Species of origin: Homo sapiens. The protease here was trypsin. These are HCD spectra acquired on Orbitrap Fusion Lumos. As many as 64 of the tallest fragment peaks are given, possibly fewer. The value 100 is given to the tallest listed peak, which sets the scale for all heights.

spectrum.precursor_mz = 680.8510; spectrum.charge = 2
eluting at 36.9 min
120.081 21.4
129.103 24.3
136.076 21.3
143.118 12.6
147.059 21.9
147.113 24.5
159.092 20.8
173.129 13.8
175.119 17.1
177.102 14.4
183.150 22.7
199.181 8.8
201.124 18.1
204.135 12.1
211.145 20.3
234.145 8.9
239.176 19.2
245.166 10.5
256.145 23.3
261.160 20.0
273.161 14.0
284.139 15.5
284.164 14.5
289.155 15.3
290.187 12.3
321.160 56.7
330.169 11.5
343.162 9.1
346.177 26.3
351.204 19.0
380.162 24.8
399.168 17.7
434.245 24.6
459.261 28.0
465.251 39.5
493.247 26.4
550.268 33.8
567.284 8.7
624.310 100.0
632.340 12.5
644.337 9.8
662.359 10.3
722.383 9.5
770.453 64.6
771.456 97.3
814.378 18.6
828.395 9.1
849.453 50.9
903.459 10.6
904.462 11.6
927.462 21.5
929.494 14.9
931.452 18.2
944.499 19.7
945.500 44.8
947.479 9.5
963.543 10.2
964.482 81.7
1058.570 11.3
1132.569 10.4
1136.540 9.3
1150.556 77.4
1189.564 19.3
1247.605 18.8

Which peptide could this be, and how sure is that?
IPWDSTQVIC(+71.04)K
Est. probability: 90%
Other contenders: none close

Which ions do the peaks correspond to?
147.113 = y1, 321.160 = y2, 434.245 = y3, 849.453 = y7, 964.482 = y8, 1150.556 = y9, 1247.605 = y10, 624.310 = y10++, 211.145 = b2, 828.395 = b7, 927.462 = b8, 129.103 = y1-H2O, 183.150 = a2, 399.168 = internal-PWD, 159.092 = immonium W

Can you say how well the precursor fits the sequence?
Compared with the calculated m/z (680.8501), the error amounts to +1.3 ppm.

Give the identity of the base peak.
The peak at m/z 624.310 comes from y10++, that is, the last 10 residues (PWDSTQVICK), charge 2+.